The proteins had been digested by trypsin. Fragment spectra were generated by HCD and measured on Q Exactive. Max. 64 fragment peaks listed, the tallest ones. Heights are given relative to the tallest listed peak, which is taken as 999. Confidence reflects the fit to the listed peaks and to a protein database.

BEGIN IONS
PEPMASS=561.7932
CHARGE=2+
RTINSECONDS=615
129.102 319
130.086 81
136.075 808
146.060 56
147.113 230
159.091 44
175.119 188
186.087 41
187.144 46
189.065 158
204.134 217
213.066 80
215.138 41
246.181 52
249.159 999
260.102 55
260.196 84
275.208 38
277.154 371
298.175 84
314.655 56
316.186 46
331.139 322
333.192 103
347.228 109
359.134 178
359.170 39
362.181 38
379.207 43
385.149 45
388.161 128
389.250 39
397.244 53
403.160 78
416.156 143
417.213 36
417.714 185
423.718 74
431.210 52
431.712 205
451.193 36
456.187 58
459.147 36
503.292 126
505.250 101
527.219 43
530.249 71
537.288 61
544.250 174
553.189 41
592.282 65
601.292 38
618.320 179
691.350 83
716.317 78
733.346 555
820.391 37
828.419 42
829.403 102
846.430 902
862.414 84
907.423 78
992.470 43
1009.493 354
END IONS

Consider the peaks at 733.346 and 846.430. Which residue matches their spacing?
A gap of 113.084 fits leucine or isoleucine (L/I), residue mass 113.084.

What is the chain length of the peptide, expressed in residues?
The peptide has 9 residues.

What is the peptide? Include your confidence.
{"IYIDDNNKK": "99%"}

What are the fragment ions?
- 147.113: y1
- 275.208: y2
- 389.250: y3
- 503.292: y4
- 618.320: y5
- 733.346: y6
- 846.430: y7
- 423.718: y7^2+
- 1009.493: y8
- 505.250: y8^2+
- 277.154: b2
- 129.102: y1-H2O
- 130.086: y1-NH3
- 601.292: y5-NH3
- 828.419: y7-H2O
- 829.403: y7-NH3
- 992.470: y8-NH3
- 716.317: b6-H2O
- 249.159: a2
- 459.147: internal DDNN
- 136.075: imm Y

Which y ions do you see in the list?
y1, y2, y3, y4, y5, y6, y7 and y8.